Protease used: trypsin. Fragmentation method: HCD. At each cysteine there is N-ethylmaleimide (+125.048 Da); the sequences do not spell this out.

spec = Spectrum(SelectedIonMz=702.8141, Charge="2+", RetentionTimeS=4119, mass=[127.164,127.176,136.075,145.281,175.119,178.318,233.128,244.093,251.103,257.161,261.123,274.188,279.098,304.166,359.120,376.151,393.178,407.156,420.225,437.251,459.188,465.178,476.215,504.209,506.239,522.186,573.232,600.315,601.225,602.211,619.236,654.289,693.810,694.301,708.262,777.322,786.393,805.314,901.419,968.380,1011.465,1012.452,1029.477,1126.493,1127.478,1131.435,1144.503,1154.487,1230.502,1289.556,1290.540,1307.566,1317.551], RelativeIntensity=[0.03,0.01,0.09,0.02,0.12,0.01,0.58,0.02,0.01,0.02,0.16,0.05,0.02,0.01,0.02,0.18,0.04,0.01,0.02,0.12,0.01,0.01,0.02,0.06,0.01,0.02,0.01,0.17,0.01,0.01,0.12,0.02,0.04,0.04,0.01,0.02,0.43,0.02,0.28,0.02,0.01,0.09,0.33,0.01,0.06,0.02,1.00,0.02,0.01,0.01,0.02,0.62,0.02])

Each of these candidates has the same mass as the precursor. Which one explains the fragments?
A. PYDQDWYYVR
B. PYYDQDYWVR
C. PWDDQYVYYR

It is A, PYDQDWYYVR.

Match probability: 99%
Fragment assignments:
136.075	Y immonium
175.119	y(1)
233.128	a(2)
244.093	internal-DQ
251.103	internal-YD-28
257.161	y(2)-17
261.123	b(2)
274.188	y(2)
279.098	internal-YD
359.120	internal-DQD
376.151	b(3)
407.156	internal-YDQ
420.225	y(3)-17
437.251	y(3)
465.178	internal-DWY
476.215	a(4)
504.209	b(4)
506.239	y(7)-18^2
522.186	internal-YDQD
600.315	y(4)
601.225	b(5)-18
602.211	b(5)-17
619.236	b(5)
654.289	y(9)^2
693.810	p-18^2
694.301	p-17^2
777.322	a(6)
786.393	y(5)
805.314	b(6)
901.419	y(6)
968.380	b(7)
1011.465	y(7)-18
1012.452	y(7)-17
1029.477	y(7)
1126.493	y(8)-18
1127.478	y(8)-17
1131.435	b(8)
1144.503	y(8)
1230.502	b(9)
1289.556	y(9)-18
1290.540	y(9)-17
1307.566	y(9)